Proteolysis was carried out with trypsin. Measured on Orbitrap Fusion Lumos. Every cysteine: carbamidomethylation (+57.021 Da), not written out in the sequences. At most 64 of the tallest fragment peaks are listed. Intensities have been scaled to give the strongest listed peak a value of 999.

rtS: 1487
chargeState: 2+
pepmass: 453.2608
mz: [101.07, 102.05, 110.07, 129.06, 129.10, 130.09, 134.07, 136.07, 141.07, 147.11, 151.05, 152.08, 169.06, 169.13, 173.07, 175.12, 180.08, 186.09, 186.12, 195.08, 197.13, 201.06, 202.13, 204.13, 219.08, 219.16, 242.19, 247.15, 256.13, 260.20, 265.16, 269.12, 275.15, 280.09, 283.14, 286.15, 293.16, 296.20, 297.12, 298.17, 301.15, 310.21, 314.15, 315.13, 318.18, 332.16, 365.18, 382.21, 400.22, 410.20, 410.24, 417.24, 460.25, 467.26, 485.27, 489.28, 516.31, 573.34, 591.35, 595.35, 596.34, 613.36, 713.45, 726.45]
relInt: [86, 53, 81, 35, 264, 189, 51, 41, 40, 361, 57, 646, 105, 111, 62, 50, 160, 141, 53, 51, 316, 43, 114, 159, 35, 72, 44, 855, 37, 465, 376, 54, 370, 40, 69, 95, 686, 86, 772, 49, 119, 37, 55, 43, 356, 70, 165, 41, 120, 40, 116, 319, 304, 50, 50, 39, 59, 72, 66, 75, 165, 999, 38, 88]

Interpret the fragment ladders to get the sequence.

Neutral mass 904.507 Da (precursor m/z 453.2608, 2+).

y series read C-terminus first; origin at water plus a proton (19.018):
y1 147.11: +128.09 = K
y2 204.13: +57.02 = G
y3 318.18: +114.05 = N
y4 417.24: +99.06 = V
y5 516.31: +99.07 = V
y6 613.36: +97.05 = P
y7 726.45: +113.09 = L/I
What is left from the last y ion to MH+: 179.06 = H with the terminal +42.01

b ladder as read from the N-terminus, with a proton (1.007) as the base:
b1 180.08: +179.07 = H with the terminal +42.01
b2 293.16: +113.08 = L/I
b4 489.28: +196.12 = a gap that may be P + V (this step gives no order)

Sequence matched: [Acetyl]-HLPVVNGK (theoretical mass 904.513 Da). Telling L from I takes more than these masses.

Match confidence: 90%
Fragment annotation: 110.07 = imm(H); 129.10 = y1-H2O; 130.09 = y1-NH3; 147.11 = y1; 152.08 = a1; 169.13 = internal PV-CO; 180.08 = b1; 186.12 = y2-H2O; 197.13 = internal PV; 204.13 = y2; 265.16 = a2; 275.15 = b2-H2O; 293.16 = b2; 296.20 = internal PVV; 301.15 = y3-NH3; 310.21 = internal LPV; 318.18 = y3; 400.22 = y4-NH3; 410.24 = internal PVVN; 417.24 = y4; 467.26 = internal PVVNG; 489.28 = b4; 516.31 = y5; 596.34 = y6-NH3; 613.36 = y6; 726.45 = y7